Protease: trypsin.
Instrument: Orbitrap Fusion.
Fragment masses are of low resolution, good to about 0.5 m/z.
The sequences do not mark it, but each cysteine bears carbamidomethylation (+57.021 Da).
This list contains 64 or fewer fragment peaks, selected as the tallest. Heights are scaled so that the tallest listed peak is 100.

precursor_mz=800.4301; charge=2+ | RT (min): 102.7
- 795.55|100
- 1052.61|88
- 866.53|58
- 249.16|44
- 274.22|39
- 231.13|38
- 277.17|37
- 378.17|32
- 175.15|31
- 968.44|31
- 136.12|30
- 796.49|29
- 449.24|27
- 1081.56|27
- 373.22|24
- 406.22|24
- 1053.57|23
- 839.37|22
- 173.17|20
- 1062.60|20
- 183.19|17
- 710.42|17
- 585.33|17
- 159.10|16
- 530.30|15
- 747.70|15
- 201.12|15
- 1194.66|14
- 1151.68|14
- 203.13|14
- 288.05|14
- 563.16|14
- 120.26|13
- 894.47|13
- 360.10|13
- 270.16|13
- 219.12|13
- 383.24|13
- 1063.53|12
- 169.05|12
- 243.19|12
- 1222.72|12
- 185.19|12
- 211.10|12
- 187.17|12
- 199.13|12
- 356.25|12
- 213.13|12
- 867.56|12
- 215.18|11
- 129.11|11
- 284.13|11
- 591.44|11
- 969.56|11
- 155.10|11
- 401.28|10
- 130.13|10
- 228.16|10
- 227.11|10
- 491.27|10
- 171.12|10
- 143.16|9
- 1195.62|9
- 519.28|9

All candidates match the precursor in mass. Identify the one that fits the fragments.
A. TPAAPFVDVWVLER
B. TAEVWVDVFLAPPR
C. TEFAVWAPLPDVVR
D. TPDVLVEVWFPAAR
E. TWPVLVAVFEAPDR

C: TEFAVWAPLPDVVR. Counting the matched b and y ions gives 4 for A, 3 for B, 12 for C, 3 for D and 3 for E.

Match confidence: very strong
Peak identities: 159.10: imm W; 175.15: y1; 203.13: a2; 213.13: b2-H2O; 231.13: b2; 274.22: y2; 356.25: y3-NH3; 360.10: b3-H2O; 373.22: y3; 378.17: b3; 449.24: b4; 530.30: b5-H2O; 585.33: y5; 795.55: y7; 796.49: y7 isotope; 866.53: y8; 867.56: y8 isotope; 1052.61: y9; 1053.57: y9 isotope; 1151.68: y10; 1222.72: y11